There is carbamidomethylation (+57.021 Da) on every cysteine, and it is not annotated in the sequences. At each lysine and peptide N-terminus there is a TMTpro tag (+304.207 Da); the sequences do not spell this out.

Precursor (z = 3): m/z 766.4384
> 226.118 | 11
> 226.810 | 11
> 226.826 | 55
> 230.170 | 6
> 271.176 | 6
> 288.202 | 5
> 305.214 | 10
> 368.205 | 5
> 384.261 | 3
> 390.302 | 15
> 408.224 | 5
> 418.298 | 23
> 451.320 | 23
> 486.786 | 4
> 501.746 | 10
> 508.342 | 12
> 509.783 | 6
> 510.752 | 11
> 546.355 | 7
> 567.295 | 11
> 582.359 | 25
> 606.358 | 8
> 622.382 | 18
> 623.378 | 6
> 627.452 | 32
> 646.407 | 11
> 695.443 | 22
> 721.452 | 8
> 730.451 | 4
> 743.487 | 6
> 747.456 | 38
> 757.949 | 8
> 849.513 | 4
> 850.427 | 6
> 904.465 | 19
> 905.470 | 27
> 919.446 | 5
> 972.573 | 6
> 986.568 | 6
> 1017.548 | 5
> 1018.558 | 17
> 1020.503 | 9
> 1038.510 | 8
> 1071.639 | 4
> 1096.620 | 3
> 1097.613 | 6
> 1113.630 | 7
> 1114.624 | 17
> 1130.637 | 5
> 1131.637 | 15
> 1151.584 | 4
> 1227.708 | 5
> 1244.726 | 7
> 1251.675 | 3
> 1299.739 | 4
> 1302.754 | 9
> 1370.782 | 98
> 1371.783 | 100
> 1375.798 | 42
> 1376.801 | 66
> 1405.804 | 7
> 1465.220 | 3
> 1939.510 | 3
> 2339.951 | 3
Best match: AMVEDSTLVVVQVNGK (very likely)
Molecular formula: C88[13C]14H175N21[15N]4O31S; Intensity explained: 12%; Backbone bonds with an ion: 9 of 15; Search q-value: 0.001; Residues whose order the peaks leave open: A1-V3, E4-D5, S6-T7
Matched peaks:
| m/z | ion |
|---|---|
| 451.320 | y1 |
| 508.342 | y2 |
| 622.382 | y3 |
| 721.452 | y4 |
| 849.513 | y5 |
| 606.358 | b3 |
| 850.427 | b5 |
| 1038.510 | b7 |
| 1151.584 | b8 |
| 919.446 | b6-H2O |
| 1020.503 | b7-H2O |
| 305.214 | intact tag |
Probably co-isolated: IQNEDLIILR, charge 2, m/z 765.96; its peaks: y2 288.202, b2 546.355, y5 627.452, b5 904.465, b6 1017.548, y9 1113.630, b7 1130.637

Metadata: Proteolysis was carried out with trypsin. These spectra were measured on Orbitrap Fusion Lumos.